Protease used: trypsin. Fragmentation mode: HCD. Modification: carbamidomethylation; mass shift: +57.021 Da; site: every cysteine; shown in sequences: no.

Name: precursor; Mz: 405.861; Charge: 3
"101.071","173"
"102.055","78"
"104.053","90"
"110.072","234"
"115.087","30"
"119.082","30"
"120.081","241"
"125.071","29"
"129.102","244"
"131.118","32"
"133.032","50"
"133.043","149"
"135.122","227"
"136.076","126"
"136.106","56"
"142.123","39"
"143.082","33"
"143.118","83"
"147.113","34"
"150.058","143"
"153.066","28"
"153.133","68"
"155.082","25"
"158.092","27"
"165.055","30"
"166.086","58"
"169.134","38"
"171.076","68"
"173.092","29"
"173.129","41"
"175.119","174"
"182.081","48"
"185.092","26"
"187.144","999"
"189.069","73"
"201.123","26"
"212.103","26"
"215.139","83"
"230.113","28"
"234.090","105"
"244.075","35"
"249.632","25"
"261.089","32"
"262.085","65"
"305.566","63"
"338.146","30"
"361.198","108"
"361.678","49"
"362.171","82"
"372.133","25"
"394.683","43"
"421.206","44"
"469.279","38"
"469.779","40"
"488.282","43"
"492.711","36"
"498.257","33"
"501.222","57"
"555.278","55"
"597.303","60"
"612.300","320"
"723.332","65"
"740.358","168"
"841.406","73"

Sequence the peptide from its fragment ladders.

Precursor: m/z 405.861; charge: 3+; neutral mass: 1214.561 Da.

y ladder (C-terminus first), start = water + proton (19.018):
y1 175.119: +156.101 = R
y2 361.198: +186.079 = W
y3 498.257: +137.059 = H
y4 555.278: +57.021 = G
y5 612.300: +57.022 = G
y6 740.358: +128.058 = Q
y7 841.406: +101.048 = T
Taking the last y ion from MH+ leaves 374.16 = an open gap

Partial sequence: [374.16 Da]TQGGHWR.

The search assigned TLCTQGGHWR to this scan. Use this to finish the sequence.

TLC[Carbamidomethyl] weighs 374.162, for the gap of 374.16.
The whole peptide comes to 1214.561 Da, against 1214.561 measured.

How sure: 99%
Explained peaks:
101.071,immonium Q
110.072,immonium H
133.043,immonium C(cam)
158.092,y1-NH3+
175.119,y1+
187.144,a2+
212.103,internal TQ-H2O
215.139,b2+
230.113,internal TQ
234.090,internal CT-CO
244.075,internal CT-H2O
249.632,y3++
262.085,internal CT
361.198,y2+
362.171,y6-NH3++
421.206,y7++
492.711,y8-NH3++
498.257,y3+
501.222,y8++
555.278,y4+
612.300,y5+
723.332,y6-NH3+
740.358,y6+
841.406,y7+